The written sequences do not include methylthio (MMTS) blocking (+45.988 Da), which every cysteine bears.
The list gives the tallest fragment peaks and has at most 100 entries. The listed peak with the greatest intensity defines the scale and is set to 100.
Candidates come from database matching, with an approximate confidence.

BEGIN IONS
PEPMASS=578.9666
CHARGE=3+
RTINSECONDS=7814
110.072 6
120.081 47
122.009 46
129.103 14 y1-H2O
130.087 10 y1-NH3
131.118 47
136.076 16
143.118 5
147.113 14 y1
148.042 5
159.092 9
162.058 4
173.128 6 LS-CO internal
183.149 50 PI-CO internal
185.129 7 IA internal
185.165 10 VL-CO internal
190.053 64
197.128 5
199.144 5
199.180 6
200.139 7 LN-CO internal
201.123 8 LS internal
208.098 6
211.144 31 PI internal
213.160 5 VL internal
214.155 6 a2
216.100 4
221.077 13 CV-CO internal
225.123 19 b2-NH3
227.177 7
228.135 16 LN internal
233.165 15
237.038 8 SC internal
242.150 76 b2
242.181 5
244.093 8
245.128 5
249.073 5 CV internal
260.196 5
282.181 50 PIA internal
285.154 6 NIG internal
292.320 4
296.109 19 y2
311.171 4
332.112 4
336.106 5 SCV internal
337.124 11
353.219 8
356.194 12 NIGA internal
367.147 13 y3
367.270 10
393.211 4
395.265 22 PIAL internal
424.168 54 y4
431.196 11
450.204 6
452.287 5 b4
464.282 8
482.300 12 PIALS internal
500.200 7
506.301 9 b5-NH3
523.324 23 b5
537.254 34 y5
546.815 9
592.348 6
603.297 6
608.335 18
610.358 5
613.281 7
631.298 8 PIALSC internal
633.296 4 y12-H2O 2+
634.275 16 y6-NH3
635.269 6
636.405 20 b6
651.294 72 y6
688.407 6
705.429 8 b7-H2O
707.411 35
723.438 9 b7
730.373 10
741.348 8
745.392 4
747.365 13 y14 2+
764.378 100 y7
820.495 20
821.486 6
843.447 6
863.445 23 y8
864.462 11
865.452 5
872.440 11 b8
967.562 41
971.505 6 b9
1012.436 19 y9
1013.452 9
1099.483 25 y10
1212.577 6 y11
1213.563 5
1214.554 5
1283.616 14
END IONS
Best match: LQPIALSCVLNIGACK (99%)
Elemental formula: C74H131N19O20S4
Mass error: +4.6 ppm
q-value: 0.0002
Observed mass: 1733.878 Da

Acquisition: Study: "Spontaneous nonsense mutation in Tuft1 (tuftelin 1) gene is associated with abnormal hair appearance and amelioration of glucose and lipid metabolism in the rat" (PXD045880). Material from Rattus norvegicus was analysed. Sample conditions: strain: BXH6 recombinant inbred; material: liver; genotype: wild type. The digesting enzyme was trypsin. Acquired on Orbitrap Exploris 480 with HCD.